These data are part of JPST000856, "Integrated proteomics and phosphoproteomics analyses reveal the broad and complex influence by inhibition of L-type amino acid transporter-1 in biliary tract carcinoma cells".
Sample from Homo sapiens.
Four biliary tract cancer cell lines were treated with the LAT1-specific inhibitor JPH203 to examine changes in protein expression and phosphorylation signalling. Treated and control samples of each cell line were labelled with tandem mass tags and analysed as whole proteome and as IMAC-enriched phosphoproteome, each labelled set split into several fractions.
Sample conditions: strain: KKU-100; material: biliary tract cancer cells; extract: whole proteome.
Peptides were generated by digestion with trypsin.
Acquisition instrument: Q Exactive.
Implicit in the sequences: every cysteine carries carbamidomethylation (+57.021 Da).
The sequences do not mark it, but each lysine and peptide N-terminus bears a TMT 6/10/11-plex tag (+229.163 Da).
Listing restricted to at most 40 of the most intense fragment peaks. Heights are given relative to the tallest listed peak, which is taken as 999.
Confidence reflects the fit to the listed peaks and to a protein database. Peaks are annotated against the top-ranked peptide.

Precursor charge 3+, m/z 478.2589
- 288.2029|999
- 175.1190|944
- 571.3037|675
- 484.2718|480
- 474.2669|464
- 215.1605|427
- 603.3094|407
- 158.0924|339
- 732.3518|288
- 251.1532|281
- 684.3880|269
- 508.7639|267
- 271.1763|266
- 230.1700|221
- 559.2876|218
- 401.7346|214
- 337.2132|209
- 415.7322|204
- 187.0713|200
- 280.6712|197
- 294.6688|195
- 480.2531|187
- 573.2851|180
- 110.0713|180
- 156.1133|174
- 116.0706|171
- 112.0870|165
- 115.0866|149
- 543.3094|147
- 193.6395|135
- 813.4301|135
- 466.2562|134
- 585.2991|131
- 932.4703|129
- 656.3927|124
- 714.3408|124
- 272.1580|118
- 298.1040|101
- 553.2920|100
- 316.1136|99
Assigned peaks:
175.1190 y1 +R
288.2029 y2 +L
474.2669 y4 +GE
603.3094 y5 +E
732.3518 y6 +E
932.4703 y8 +SL
193.6395 b1²⁺ +R
251.1532 b2²⁺ +D
294.6688 b3²⁺ +S
415.7322 b5²⁺ +LE
480.2531 b6²⁺ +E
508.7639 b7²⁺ +G
573.2851 b8²⁺ +E
158.0924 y1-NH3
271.1763 y2-NH3
585.2991 y5-H2O
714.3408 y6-H2O
484.2718 b2-NH3
571.3037 b3-NH3
684.3880 b4-NH3
813.4301 b5-NH3
187.0713 EG internal
298.1040 EEG-H2O internal
316.1136 EEG internal
112.0870 imm. R-NH3
230.1700 tag ion
First choice: RDSLEEGELR
Reliability: firm
Mods: only the fixed ones; Elemental formula: C56[13C]4H102N17[15N]O22; Matched intensity: 75%; Neutral mass: 1431.755 Da; Residues the ladder does not order: none